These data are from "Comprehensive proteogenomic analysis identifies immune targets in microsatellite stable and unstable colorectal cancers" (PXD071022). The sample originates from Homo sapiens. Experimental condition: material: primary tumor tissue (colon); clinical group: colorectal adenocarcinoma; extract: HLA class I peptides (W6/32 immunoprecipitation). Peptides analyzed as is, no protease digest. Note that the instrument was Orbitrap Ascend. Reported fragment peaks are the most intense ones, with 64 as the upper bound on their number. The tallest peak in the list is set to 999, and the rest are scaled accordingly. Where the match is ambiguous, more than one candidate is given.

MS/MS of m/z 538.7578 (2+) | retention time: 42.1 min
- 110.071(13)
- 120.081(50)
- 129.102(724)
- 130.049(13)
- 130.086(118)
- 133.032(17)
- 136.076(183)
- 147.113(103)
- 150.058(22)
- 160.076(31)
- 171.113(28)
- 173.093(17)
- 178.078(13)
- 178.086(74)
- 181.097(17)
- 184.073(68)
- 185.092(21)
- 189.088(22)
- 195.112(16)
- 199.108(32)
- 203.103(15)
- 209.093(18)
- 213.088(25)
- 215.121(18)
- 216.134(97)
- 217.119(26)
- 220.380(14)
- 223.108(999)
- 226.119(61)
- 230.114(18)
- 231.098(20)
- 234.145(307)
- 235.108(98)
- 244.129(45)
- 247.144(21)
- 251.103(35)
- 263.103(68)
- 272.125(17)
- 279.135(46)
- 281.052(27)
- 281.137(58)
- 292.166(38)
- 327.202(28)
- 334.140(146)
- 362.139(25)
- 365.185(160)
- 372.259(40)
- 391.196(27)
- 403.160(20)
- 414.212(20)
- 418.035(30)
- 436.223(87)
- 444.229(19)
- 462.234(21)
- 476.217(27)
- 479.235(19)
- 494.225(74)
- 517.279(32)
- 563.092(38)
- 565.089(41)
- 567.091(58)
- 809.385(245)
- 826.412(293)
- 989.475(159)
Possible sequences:
1. SYKDFAMSK (prob. 99%)
Mods: none | Chemical formula: C48H73N11O15S | Share of listed intensity explained: 79% | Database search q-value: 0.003 | From protein: Heterogeneous nuclear ribonucleoprotein L-like (HNRNPLL, Q8WVV9) | Protein positions: 426-434 | Species: Homo sapiens | Observed mass: 1075.501 Da | Residues the ladder does not order: K3-D4
Peak identities:
147.113	y(1) +K
234.145	y(2) +S
365.185	y(3) +M
436.223	y(4) +A
826.412	y(7) +KDF
989.475	y(8) +Y
251.103	b(2) +SY
494.225	b(4) +KD
129.102	y(1)-H2O
130.086	y(1)-NH3
216.134	y(2)-H2O
217.119	y(2)-NH3
809.385	y(7)-NH3
476.217	b(4)-H2O
223.108	a(2)
235.108	int(DF-CO)
244.129	int(KD)
263.103	int(DF)
292.166	int(YK)
334.140	int(DFA)
391.196	int(KDF)
462.234	int(KDFA)
120.081	immonium F
136.076	immonium Y